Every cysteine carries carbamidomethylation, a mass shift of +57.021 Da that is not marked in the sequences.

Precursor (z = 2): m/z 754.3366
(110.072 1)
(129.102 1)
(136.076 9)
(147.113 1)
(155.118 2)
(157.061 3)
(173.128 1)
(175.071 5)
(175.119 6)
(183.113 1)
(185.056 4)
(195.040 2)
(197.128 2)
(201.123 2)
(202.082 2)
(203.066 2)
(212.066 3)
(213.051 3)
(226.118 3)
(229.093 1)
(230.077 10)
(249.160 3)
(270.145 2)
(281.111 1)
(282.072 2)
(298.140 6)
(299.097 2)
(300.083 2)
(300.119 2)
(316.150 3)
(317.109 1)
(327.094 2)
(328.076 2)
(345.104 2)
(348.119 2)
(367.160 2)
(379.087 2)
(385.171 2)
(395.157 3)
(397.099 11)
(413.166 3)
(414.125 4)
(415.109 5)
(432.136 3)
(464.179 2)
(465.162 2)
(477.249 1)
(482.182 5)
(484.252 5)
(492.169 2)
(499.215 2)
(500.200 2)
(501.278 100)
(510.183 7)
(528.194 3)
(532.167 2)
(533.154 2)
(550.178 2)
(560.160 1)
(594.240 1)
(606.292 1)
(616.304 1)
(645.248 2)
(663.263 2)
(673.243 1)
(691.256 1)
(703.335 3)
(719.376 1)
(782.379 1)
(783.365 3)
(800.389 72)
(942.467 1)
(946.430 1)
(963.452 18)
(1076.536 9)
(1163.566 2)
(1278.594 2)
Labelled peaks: y_1+ 175.119; y_4+ 501.278; y_5+ 616.304; y_6+ 703.335; y_7+ 800.389; y_8+ 963.452; y_9+ 1076.536; y_10+ 1163.566; y_11+ 1278.594; b_2+ 230.077; b_3+ 345.104; b_4+ 432.136; y_4-NH3+ 484.252; y_7-H2O+ 782.379; y_7-NH3+ 783.365; y_8-NH3+ 946.430; b_2-H2O+ 212.066; b_2-NH3+ 213.051; b_3-H2O+ 327.094; b_3-NH3+ 328.076; b_4-H2O+ 414.125; b_4-NH3+ 415.109; b_5-NH3+ 528.194; b_6-NH3+ 691.256; a_2+ 202.082; a_3+ 317.109; internal-SL-CO 173.128; internal-N[Deamidated]S-CO 175.071; internal-SL-H2O 183.113; internal-N[Deamidated]S-H2O 185.056; internal-SL 201.123; internal-N[Deamidated]S 203.066; internal-PQ 226.118; internal-N[Deamidated]SL-H2O 298.140; internal-PSD 300.119; internal-N[Deamidated]SL 316.150; imm(Y) 136.076
Candidate sequences:
- DNN[Deamidated]SLYPSDPQTR: 99%
Modified residues: deamidation on N3
Calculated monoisotopic mass: 1506.6587 Da
Intensity explained: 78%
Bond coverage: 9 of 12
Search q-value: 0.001
Neutral mass: 1506.659 Da
Order taken from the database: D1-N2, P10-T12

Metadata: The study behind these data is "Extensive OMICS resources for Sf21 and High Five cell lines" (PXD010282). The study's record names Spodoptera frugiperda and Trichoplusia ni. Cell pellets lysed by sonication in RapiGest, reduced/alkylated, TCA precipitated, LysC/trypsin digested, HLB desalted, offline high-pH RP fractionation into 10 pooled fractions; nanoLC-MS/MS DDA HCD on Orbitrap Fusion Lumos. Sample details: strain: Sf21; material: cells; extract: tryptic peptides, high pH reversed-phase prefractionated; method: MaxQuant Andromeda peak list, HCD FTMS. Digestion: trypsin. Fragments with a clear isotope pattern were recalculated as singly charged ions.